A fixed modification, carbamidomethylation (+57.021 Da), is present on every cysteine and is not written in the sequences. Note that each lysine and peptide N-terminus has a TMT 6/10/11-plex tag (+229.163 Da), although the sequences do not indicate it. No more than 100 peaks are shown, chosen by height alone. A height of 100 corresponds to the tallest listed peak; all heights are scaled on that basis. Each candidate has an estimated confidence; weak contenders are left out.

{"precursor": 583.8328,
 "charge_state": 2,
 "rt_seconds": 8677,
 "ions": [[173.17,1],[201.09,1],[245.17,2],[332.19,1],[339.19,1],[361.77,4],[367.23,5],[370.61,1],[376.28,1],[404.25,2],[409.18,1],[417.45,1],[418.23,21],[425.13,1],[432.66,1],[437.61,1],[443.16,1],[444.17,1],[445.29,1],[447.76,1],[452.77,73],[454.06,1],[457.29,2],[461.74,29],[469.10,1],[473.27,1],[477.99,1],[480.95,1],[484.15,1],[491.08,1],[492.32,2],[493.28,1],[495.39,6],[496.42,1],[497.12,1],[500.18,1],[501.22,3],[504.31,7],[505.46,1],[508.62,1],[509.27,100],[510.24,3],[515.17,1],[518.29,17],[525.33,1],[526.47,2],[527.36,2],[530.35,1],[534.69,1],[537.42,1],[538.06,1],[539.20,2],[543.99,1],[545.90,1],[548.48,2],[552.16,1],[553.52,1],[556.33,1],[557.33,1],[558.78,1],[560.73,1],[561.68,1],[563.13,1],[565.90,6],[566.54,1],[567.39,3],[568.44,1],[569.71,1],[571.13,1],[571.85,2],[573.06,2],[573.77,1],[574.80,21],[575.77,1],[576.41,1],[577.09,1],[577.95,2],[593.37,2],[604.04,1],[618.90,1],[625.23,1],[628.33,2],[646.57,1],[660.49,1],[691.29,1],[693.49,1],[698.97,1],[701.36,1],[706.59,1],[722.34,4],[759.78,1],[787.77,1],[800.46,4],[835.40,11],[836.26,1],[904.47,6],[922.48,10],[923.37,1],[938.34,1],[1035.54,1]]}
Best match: HPEELSLL, probability 99%
Calculated mass: 1165.6546 Da | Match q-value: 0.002 | Termini: one end was not made by the enzyme | Residues whose order the peaks leave open: P2-E4
Assignments: 245.17 (y2), 361.77 (b4²⁺), 367.23 (b1), 418.23 (b5²⁺), 452.77 (b6-H2O²⁺), 461.74 (b6²⁺), 509.27 (b7-H2O²⁺), 518.29 (b7²⁺), 574.80 (precursor-H2O²⁺), 722.34 (b4), 800.46 (y7), 835.40 (b5), 836.26 (b5+i), 904.47 (b6-H2O), 922.48 (b6), 923.37 (b6+i)

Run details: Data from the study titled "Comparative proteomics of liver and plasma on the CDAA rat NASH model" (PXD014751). Derived from Rattus norvegicus. Sample conditions: strain: Han Wistar (RjHan:WI); time: 12 weeks on diet; diet: CDAA and CSAA animals mixed in one TMT plex. The digesting enzyme was trypsin. MS2 spectra: CID, acquired on Orbitrap Fusion Lumos. Fragment tolerance: 0.5 m/z.